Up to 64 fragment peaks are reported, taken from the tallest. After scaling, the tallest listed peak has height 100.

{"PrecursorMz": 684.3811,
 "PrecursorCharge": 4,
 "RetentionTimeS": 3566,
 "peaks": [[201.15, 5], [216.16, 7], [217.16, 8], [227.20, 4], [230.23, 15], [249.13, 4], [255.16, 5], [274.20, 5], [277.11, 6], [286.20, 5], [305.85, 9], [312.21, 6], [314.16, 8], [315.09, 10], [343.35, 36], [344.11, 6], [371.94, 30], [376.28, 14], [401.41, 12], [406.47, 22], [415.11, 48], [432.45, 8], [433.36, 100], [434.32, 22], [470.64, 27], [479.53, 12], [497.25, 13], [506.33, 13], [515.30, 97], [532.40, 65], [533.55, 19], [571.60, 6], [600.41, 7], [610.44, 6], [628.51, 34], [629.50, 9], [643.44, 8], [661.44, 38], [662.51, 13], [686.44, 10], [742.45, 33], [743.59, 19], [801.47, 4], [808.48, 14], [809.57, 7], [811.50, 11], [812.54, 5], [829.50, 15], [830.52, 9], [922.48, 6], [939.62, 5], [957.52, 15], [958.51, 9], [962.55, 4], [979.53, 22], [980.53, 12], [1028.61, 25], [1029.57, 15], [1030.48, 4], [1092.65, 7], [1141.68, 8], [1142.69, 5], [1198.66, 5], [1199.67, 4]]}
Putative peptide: (tmt)-LATLGGSQALGLDSEIGNFEVGK(tmt)
Conf.: very strong, 99%
Mods: a TMT 6/10/11-plex tag on the N-terminus and a TMT 6/10/11-plex tag on K23
Share of listed intensity explained: 75%
Bond coverage: 17 of 22
Taxon: Mus musculus
Neutral mass: 2733.495 Da
Peak labels: y1 (376.28); y2 (433.36); y2 2+ (217.16); y3 (532.40); y4 (661.44); y5 (808.48); y6 (922.48); y7 (979.53); y8 (1092.65); b1 (343.35); b3 (515.30); b4 (628.51); b6 (742.45); b6 2+ (371.94); b7 (829.50); b8 (957.52); b8 2+ (479.53); b9 (1028.61); b10 (1141.68); b11 (1198.66); y4-H2O (643.44); y7-NH3 (962.55); b3-H2O (497.25); b4-H2O (610.44); b7-H2O (811.50); b8-H2O (939.62); a7 (801.47); y2 13C (434.32); y3 13C (533.55); b4 13C (629.50); y4 13C (662.51); b6 13C (743.59); y5 13C (809.57); b7-H2O 13C (812.54); b7 13C (830.52); b8 13C (958.51); y7 13C (980.53); b9 13C (1029.57); b11 13C (1199.67)

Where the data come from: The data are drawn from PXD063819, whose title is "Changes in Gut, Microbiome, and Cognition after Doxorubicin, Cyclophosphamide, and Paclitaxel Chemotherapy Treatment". The sample was sourced from Mus musculus. Digestion of the proteins employed trypsin. Which instrument? Orbitrap Eclipse. Low-resolution MS/MS; allow 0.5 m/z on fragment masses.